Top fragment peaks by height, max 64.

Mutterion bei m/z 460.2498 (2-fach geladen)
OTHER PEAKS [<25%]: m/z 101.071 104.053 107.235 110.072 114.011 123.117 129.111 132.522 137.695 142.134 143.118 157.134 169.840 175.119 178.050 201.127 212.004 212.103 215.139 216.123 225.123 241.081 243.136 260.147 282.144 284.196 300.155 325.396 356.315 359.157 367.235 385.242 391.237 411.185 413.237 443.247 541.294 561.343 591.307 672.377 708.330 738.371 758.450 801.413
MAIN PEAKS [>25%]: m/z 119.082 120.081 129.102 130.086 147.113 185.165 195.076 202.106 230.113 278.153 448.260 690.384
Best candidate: TQEIGIMK
Estimated confidence: firm, 99%
Not ruled out: -
Elemental formula: C39H70N10O13S | Theoretical neutral mass: 918.4845 Da | Explained intensity: 47%
Fragment assignments:
ion	m/z
y1	147.113
y2	278.153
y3	391.237
y4	448.260
y5	561.343
y6	690.384
b2	230.113
b3	359.157
y1-18	129.102
y1-17	130.086
y6-18	672.377
y7-17	801.413
b2-18	212.103
int EIG-18	282.144
int IGI	284.196
int EIG	300.155
int EIGI	413.237
immonium Q	101.071
immonium M	104.053

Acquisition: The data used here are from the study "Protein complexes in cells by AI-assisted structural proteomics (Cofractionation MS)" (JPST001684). The sample was obtained from Bacillus subtilis subsp. subtilis str. 168. For digestion, trypsin was used. Instrument: Q Exactive.